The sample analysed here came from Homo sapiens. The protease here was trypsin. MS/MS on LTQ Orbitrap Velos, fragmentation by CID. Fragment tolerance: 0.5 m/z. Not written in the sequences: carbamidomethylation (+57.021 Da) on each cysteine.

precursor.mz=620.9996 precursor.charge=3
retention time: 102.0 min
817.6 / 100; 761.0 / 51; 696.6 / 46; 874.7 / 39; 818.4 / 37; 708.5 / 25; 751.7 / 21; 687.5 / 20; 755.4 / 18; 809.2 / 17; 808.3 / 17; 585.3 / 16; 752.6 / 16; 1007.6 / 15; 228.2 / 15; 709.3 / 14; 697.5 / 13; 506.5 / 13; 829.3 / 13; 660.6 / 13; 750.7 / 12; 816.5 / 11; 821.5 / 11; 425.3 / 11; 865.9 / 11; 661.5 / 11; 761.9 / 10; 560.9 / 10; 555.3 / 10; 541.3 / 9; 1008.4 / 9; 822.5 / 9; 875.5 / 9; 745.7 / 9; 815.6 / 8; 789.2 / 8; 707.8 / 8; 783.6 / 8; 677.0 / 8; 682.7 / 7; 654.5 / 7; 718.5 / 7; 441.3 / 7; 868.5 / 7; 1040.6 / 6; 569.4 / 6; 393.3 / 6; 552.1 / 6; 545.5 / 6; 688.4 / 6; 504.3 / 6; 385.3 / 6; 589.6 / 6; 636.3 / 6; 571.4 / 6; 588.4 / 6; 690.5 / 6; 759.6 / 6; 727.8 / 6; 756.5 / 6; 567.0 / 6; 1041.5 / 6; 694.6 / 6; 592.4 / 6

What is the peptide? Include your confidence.
INLEAAELGEISDIHTK(+8.01), 0.99

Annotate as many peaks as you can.
228.2 b2, 393.3 y3, 504.3 y9²⁺, 506.5 y4, 541.3 b5, 560.9 y10²⁺, 687.5 y13-H2O²⁺, 696.6 y13²⁺, 708.5 y6, 709.3 y6 isotope, 761.0 y14²⁺, 817.6 y15²⁺, 821.5 y7, 874.7 y16²⁺, 1007.6 y9, 1008.4 y9 isotope, 1040.6 b10